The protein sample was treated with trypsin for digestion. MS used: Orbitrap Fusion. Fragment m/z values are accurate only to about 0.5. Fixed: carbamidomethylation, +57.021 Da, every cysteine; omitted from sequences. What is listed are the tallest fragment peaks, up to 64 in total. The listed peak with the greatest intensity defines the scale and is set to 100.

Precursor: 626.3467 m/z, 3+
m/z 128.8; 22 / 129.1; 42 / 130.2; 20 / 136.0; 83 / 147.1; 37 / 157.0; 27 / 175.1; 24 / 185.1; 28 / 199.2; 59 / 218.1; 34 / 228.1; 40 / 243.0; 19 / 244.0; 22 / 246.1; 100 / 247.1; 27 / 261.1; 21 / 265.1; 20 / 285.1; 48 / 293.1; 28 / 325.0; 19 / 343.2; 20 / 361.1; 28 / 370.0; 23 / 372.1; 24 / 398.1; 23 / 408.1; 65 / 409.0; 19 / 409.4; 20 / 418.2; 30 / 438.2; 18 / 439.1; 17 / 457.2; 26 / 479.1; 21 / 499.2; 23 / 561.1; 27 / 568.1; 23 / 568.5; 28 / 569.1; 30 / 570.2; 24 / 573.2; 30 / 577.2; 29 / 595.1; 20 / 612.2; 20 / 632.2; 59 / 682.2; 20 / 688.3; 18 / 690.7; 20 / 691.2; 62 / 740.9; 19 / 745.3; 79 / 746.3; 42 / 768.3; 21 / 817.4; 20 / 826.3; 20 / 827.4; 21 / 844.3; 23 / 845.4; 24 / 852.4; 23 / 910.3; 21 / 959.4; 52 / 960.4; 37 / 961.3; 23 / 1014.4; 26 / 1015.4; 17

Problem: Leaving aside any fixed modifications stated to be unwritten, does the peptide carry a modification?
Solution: None.

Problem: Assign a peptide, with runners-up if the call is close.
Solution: GVQLVGTAHGNQIENLVK, probability 99%

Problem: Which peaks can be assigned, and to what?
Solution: 129.1: a2 or y1-H2O | 147.1: y1 | 157.0: b2 | 228.1: y2-H2O | 246.1: y2 | 285.1: b3 | 398.1: b4 | 479.1: y8²⁺ or b5-H2O | 612.2: y11²⁺ | 691.2: y13²⁺ | 740.9: y14²⁺ | 826.3: y7-NH3 | 845.4: b9-H2O | 1014.4: y9 | 1015.4: y9 isotope

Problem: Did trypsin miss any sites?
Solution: The peptide contains none.

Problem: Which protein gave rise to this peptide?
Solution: Single-stranded nucleic acid binding R3H (Tery_3015, Q110A4), residues 226 to 243.

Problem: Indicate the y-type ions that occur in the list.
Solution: y1, y2, y9, y11, y13 and y14.

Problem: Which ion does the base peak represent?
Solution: m/z 246.1 corresponds to y2, i.e. the last 2 residues (VK), charge 1+.